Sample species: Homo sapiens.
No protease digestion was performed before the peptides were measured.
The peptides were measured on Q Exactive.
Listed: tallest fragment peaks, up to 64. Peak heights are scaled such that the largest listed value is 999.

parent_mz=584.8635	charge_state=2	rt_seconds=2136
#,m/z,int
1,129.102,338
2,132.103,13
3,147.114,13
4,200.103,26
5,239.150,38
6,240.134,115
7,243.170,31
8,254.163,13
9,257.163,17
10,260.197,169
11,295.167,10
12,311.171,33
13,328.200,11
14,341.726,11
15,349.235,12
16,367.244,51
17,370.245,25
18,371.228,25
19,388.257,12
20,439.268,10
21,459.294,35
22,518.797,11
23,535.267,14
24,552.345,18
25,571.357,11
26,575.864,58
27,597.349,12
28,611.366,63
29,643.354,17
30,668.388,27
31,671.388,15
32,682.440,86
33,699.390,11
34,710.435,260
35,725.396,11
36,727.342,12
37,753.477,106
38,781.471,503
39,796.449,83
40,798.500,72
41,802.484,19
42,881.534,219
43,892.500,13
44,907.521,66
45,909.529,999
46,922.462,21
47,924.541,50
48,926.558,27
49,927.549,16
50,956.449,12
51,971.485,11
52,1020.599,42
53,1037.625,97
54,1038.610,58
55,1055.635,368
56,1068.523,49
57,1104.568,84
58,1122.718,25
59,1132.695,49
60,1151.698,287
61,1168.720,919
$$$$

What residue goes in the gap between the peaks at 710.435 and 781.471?
The residue matching the gap of 71.036 is alanine (A), residue mass 71.037.

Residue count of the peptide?
10 residues long.

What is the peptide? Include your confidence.
IPRPFVAQKL, probability 99%

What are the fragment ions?
mz,ion
132.103,y1+ +L
260.197,y2+ +K
388.257,y3+ +Q
459.294,y4+ +A
802.484,y7+ +PFV
1055.635,y9+ +PR
367.244,b3+ +IPR
611.366,b5+ +PF
710.435,b6+ +V
781.471,b7+ +A
909.529,b8+ +Q
1037.625,b9+ +K
243.170,y2-NH3+
370.245,y3-H2O+
371.228,y3-NH3+
1038.610,y9-NH3+
349.235,b3-H2O+
892.500,b8-NH3+
1020.599,b9-NH3+
682.440,a6+
753.477,a7+
881.534,a8+
575.864,precursor-H2O++
1168.720,precursor+
200.103,internal-AQ
254.163,internal-PR
328.200,internal-AQK
597.349,internal-PRPFV
668.388,internal-PRPFVA
671.388,internal-PFVAQK

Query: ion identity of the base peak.
The annotation at m/z 909.529 is b8+, which stands for the first 8 residues (IPRPFVAQ), charge 1+.

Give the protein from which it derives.
Zinc finger protein 644 (ZNF644, Q9H582), residues 1102 to 1111.